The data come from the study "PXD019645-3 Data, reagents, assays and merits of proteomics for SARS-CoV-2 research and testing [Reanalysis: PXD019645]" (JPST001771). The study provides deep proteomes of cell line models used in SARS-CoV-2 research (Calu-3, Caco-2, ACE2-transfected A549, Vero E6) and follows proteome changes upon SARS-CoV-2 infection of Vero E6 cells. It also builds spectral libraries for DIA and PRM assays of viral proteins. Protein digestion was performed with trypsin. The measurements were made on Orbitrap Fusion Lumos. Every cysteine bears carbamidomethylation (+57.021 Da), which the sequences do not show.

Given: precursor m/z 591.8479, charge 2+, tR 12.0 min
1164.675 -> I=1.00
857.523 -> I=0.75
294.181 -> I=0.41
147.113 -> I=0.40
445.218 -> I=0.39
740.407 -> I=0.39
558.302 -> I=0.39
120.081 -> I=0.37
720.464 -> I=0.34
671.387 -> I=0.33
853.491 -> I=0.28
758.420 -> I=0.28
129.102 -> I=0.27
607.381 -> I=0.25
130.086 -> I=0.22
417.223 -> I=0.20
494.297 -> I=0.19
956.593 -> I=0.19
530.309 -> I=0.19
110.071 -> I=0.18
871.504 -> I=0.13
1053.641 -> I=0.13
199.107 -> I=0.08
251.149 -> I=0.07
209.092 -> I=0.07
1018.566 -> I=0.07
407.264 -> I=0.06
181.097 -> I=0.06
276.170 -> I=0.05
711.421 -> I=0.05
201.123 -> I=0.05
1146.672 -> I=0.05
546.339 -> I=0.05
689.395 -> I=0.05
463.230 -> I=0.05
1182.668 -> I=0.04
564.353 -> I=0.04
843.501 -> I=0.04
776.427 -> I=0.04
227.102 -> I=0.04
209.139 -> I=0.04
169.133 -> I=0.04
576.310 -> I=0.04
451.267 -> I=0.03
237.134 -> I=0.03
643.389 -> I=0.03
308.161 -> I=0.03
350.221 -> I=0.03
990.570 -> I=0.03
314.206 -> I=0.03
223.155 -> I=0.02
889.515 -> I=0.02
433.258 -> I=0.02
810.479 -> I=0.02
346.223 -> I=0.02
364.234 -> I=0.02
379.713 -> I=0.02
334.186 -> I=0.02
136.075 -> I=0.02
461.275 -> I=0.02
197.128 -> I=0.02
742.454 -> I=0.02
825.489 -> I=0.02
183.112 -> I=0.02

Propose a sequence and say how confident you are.
EPVHLLSLFK (99%)

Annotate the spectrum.
y1 +K (147.11); y2 +F (294.18); y3 +L (407.26); y4 +S (494.30); y5 +L (607.38); y6 +L (720.46); y7 +H (857.52); y8 +V (956.59); y9 +P (1053.64); b2 +EP (227.10); b4 +VH (463.23); b5 +L (576.31); b6 +L (689.40); b7 +S (776.43); b8 +L (889.52); y1-H2O (129.10); y1-NH3 (130.09); y2-H2O (276.17); b2-H2O (209.09); b3-H2O (308.16); b4-H2O (445.22); b5-H2O (558.30); b6-H2O (671.39); b7-H2O (758.42); b7-H2O++ (379.71); b8-H2O (871.50); b9-H2O (1018.57); a2 (199.11); int. PV-CO (169.13); int. LS-H2O (183.11); int. PV (197.13); int. LS (201.12); int. VH-CO (209.14); int. HL-CO (223.16); int. VH (237.13); int. HL (251.15); int. LLS (314.21); int. PVH (334.19); int. VHL (350.22); int. HLL (364.23); int. HLLS (451.27); int. LSLF (461.28); imm. H (110.07); imm. F (120.08)

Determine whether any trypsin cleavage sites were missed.
None were missed.